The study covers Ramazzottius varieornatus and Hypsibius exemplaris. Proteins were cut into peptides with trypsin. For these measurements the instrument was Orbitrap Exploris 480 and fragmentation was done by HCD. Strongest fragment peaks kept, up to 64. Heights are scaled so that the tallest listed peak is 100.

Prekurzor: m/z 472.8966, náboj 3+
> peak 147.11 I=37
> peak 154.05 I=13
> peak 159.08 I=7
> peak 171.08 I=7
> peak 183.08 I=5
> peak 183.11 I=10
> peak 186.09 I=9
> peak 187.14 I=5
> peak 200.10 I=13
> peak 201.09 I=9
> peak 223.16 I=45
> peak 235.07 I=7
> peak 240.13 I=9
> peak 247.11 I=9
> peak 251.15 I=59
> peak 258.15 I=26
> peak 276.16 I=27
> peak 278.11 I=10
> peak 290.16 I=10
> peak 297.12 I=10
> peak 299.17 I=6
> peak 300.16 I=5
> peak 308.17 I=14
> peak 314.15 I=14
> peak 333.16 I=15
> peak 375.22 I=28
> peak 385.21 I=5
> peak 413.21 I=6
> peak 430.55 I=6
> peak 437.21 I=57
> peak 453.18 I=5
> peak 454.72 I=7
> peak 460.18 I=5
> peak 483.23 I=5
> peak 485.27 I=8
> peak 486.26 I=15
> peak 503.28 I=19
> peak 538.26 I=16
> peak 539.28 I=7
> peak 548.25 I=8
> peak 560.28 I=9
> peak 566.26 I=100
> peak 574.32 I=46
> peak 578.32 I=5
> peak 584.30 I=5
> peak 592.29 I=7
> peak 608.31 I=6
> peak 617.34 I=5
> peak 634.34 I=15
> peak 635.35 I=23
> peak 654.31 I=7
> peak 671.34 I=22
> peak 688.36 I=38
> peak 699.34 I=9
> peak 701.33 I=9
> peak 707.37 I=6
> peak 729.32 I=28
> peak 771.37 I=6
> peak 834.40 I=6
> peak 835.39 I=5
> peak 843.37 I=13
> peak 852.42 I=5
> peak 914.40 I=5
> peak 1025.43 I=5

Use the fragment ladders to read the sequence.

Since the precursor at m/z 472.8966 has charge 3+, its neutral mass is 1415.668 Da.

y-ion ladder, read starting at the C-terminus, from H2O plus a proton (19.018):
y1 147.11: +128.09 = K
y2 276.16: +129.05 = E
y3 375.22: +99.06 = V
y4 503.28: +128.06 = Q
y5 574.32: +71.04 = A
y6 688.36: +114.04 = N
Gap from the last y ion to MH+: 728.32 = a gap, left open

b ladder, read from the N-terminal end, beginning with a proton (1.007):
b2 251.15: +250.14 = a gap (could be H + L/I, in either order)
b3 308.17: +57.02 = G
b4 437.21: +129.04 = E
b5 566.26: +129.05 = E
b6 729.32: +163.06 = Y
b7 843.37: +114.05 = N
b8 914.40: +71.03 = A

Partial sequence: [250.14 Da]GEEYNAQVEK.

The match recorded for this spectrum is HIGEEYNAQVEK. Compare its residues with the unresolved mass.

250.14: HI, 250.143 by calculation
Its calculated mass is 1415.668 Da, and the precursor gives 1415.668.

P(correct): 99%
Ion assignments: y1 at 147.11 | NA internal at 186.09 | AQ internal at 200.10 | a2 at 223.16 | b2 at 251.15 | y2-18 at 258.15 | y2 at 276.16 | YN internal at 278.11 | b3-18 at 290.16 | AQV internal at 299.17 | IGE internal at 300.16 | b3 at 308.17 | NAQ internal at 314.15 | y3 at 375.22 | b4 at 437.21 | y4-18 at 485.27 | y4-17 at 486.26 | y4 at 503.28 | a5 at 538.26 | b5-18 at 548.25 | b5 at 566.26 | y5 at 574.32 | y6-17 at 671.34 | y6 at 688.36 | a6 at 701.33 | b6 at 729.32 | y7-17 at 834.40 | b7 at 843.37 | b8 at 914.40 | b9-17 at 1025.43